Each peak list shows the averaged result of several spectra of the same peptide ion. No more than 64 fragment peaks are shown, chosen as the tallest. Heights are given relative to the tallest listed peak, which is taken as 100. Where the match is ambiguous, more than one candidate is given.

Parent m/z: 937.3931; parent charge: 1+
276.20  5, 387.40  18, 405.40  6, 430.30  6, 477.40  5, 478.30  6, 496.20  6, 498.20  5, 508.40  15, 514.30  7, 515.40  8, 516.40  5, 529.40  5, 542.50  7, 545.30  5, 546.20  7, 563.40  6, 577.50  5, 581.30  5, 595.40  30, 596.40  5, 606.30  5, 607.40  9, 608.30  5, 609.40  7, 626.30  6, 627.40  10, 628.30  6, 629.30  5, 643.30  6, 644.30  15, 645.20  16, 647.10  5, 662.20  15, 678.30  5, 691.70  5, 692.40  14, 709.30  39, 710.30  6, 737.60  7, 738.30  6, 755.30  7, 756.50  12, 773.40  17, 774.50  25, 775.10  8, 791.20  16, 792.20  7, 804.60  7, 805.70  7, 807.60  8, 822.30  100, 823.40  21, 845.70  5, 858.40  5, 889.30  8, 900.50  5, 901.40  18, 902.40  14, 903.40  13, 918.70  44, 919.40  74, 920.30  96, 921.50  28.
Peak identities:
595.40: y5
596.40: y5 isotope
644.30: b6-H2O
662.20: b6
709.30: y6
710.30: y6 isotope
773.40: b7-H2O
791.20: b7
792.20: b7 isotope
822.30: y7
823.40: y7 isotope
919.40: prec-H2O
920.30: prec-NH3
Potential peptides:
  DLNSCEEK (confidence 0.99)
Chemical formula: C36H60N10O17S | Share of listed intensity explained: 49% | Bonds covered: 5 of 7 | Protein match: Vitellogenin-1 (VTG1, P87498) | Protein positions: 184-191 | Species: Gallus gallus | Order not fixed by the main ion series: S4-E6

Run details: Species of origin: Gallus gallus. Spectra were acquired by CID fragmentation. Fragment m/z values are accurate only to about 0.5.